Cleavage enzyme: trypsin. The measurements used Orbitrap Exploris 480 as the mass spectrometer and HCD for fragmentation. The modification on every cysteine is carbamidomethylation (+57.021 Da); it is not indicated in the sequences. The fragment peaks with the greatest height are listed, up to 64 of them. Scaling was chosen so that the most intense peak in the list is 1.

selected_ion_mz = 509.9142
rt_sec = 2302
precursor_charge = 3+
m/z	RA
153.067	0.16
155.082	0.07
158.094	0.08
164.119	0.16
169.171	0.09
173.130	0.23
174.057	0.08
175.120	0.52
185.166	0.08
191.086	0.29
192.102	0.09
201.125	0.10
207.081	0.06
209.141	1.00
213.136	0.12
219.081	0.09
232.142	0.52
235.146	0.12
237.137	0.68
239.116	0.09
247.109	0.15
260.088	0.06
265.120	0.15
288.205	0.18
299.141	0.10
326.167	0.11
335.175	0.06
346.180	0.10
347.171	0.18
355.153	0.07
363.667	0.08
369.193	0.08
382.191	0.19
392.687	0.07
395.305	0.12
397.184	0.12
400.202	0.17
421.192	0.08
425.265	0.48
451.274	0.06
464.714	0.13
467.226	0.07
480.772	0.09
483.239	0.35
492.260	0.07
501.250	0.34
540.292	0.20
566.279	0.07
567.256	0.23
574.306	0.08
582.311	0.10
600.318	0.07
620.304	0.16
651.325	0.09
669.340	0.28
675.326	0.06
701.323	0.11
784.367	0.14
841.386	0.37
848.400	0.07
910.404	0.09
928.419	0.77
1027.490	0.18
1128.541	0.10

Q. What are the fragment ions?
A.
| m/z | ion |
|---|---|
| 209.141 | a2 |
| 928.419 | y8 |
| 237.137 | b2 |
| 175.120 | y1 |
| 425.265 | y3 |
| 841.386 | y7 |
| 483.239 | b4-H2O |
| 501.250 | b4 |
| 669.340 | y5 |
| 173.130 | int. TV-CO |
| 540.292 | y4 |
| 382.191 | b3-H2O |
| 288.205 | y2 |
| 1027.490 | y9 |
| 400.202 | b3 |
| 247.109 | int. YT-H2O |
| 265.120 | int. YT |
| 784.367 | y6 |
| 464.714 | y8^2 |
| 213.136 | y3^2 |
| 326.167 | y5-H2O^2 |
| 201.125 | int. TV |
| 1128.541 | y10 |
| 582.311 | b5-H2O |
| 651.325 | y5-H2O |
| 910.404 | y8-H2O |
| 158.094 | y1-NH3 |
| 600.318 | b5 |
| 392.687 | y6^2 |
| 260.088 | int. SGD |
| 335.175 | y5^2 |

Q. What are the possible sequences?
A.
#1 HVYTVSGDEDHIR (0.99)

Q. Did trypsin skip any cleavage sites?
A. None were missed.

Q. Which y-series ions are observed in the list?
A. y1, y2, y3, y4, y5, y6, y7, y8, y9 and y10.